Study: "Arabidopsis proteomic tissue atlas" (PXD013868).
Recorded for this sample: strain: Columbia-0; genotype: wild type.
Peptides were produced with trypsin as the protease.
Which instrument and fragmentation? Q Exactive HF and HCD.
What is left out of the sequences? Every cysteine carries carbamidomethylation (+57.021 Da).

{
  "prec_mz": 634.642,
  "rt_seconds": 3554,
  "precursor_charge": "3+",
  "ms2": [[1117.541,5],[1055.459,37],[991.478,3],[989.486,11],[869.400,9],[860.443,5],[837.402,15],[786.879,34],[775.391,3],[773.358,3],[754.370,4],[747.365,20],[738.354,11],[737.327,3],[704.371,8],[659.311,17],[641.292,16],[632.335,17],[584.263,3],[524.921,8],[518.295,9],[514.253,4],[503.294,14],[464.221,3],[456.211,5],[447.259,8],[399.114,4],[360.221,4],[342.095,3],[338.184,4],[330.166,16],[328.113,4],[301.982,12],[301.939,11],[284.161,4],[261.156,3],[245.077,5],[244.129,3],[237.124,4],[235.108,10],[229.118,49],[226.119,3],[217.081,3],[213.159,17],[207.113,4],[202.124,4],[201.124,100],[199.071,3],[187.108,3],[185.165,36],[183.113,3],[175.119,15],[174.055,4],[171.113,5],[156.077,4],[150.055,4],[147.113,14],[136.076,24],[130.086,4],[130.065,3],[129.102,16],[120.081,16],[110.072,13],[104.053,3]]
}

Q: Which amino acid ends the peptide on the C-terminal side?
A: Arginine [R].

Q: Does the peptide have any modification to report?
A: Nope.

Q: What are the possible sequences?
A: DITPDDKQELDESLQR
Conf.: 0.99
Could also be: nothing close

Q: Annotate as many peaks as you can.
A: y1 175.119, int(ES-H2O) 199.071, a2 201.124, a2 13C 202.124, int(ES) 217.081, b2 229.118, int(DK) 244.129, int(DE) 245.077, int(PDD) 328.113, b3 330.166, int(PDDK) 456.211, y4 503.294, y13^3 524.921, int(PDDKQ) 584.263, y5 632.335, y12^2 738.354, y6 747.365, y13^2 786.879, y14^2 837.402, y7 860.443, y8 989.486, y9 1117.541